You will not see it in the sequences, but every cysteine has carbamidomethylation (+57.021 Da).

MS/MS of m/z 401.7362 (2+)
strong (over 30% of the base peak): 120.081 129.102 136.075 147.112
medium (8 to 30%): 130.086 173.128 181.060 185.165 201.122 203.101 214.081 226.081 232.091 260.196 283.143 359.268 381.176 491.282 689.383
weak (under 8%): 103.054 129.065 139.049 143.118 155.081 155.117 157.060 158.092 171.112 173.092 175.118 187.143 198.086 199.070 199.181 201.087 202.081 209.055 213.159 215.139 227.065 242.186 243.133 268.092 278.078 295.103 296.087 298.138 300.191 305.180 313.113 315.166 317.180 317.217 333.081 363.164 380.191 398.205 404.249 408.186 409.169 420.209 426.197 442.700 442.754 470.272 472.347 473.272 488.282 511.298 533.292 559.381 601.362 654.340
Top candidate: IGVIDSAK (prob. 95%)
Chemical formula: C35H63N9O12 | Calculated monoisotopic mass: 801.4596 Da | Share of listed intensity explained: 24% | Bonds covered: 6 of 7 | Protein: Helicase HerA-like C-terminal domain-containing protein (HMPREF9195_00326, A0AA87NRK9) | Residues: 386-393 | Order not fixed by the main ion series: S6-A7
Peaks accounted for: y1-H2O (129.102), y1-NH3 (130.086), a2 (143.118), y1 (147.112), b2 (171.112), y2-NH3 (201.122), a3 (242.186), y3 (305.180), y4 (420.209), y5 (533.292), y7 (689.383)

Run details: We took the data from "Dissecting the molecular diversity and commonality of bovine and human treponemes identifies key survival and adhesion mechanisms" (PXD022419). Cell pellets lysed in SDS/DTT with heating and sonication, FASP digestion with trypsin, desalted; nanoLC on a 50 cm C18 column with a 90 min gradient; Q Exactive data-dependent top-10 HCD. The sample: material: cell pellet. Digestion of the proteins employed trypsin. Spectra from Q Exactive.